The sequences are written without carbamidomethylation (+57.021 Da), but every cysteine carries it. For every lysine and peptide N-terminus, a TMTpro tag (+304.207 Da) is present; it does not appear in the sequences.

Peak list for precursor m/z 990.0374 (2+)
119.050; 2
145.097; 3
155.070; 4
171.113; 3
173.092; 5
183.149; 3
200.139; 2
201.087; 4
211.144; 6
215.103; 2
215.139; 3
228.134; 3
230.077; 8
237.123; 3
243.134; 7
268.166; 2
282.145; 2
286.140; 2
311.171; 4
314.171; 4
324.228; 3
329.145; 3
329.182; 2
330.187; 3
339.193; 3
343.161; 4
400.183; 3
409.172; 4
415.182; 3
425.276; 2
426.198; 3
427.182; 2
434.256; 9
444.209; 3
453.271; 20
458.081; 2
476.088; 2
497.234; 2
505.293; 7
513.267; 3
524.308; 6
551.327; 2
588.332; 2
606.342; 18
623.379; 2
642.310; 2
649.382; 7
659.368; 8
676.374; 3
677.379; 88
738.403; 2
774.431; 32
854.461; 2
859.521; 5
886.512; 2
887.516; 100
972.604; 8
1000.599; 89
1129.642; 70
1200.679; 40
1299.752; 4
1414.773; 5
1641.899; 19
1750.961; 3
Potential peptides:
1. EATAPLIEAVDNLTAF (secure, 99%)
PTMs: only the fixed ones | Calculated monoisotopic mass: 1978.0584 Da | Mass error: +1.0 ppm | Taxon: Python bivittatus | Specificity: one end was not made by the enzyme | Order not shown by the fragments: N12-L13, A15-F16
Ions assigned:
* 887.516 = b6
* 1000.599 = b7
* 677.379 = b4
* 1129.642 = b8
* 1200.679 = b9
* 774.431 = b5
* 453.271 = internal PLIE
* 1641.899 = b13
* 606.342 = b3
* 434.256 = b1
* 659.368 = b4-H2O
* 972.604 = a7
* 230.077 = internal DN
* 243.134 = internal IE
* 505.293 = b2
* 649.382 = a4
* 524.308 = internal PLIEA
* 211.144 = internal PL
* 1414.773 = b11
* 859.521 = a6
* 173.092 = internal AT
* 1299.752 = b10
* 314.171 = internal IEA
* 343.161 = internal DNL
* 201.087 = internal EA
* 311.171 = internal NLT-H2O
* 228.134 = internal NL
* 324.228 = internal PLI
* 183.149 = internal PL-CO
* 400.183 = internal AVDN
* 145.097 = internal AT-CO
* 329.145 = internal VDN
* 215.139 = internal LT
* 415.182 = internal EAVD
* 237.123 = y2
* 171.113 = internal AV
* 444.209 = internal DNLT
* 200.139 = internal NL-CO
* 588.332 = b3-H2O
* 329.182 = internal NLT
* 286.140 = internal AVD
* 623.379 = internal PLIEAV
* 215.103 = internal VD

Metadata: Sampled organism(s): Python bivittatus. The sample: material: heart ventricle tissue; mixed: pooled feeding timepoints (TMT multiplex). Digestion of the proteins employed trypsin. Instrument used: Q Exactive HF-X. Where isotope peaks gave a fragment's charge, it was converted to its singly charged m/z.